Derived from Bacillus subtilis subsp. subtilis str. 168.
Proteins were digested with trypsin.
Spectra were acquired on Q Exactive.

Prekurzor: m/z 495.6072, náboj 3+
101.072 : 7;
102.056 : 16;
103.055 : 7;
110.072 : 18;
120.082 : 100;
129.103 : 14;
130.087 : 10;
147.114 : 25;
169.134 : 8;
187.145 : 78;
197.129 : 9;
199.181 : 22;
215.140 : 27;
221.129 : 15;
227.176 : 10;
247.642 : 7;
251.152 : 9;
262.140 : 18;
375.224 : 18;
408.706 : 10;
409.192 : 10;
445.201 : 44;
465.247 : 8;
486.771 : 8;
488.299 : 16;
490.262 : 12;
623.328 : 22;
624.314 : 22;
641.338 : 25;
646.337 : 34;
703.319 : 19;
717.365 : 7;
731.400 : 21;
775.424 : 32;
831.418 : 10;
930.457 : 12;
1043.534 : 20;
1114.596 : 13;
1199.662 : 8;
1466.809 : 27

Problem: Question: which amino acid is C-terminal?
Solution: Lysine, symbol K.

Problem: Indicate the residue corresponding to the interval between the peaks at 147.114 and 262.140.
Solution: Peak-to-peak difference 115.026; matches aspartate (D), residue mass 115.027.

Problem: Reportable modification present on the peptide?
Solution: No modifications to list.

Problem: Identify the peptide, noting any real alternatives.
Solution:
1. QIRNEINEILDK	firm, 99%

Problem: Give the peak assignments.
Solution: a1 at 101.07; Imm-E at 102.06; y1-H2O at 129.10; y1-NH3 at 130.09; y1 at 147.11; b4-H2O^2 at 247.64; y2 at 262.14; y3 at 375.22; y4 at 488.30; b5-H2O at 623.33; b5-NH3 at 624.31; b5 at 641.34; y6 at 731.40

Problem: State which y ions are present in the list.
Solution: y1, y2, y3, y4 and y6.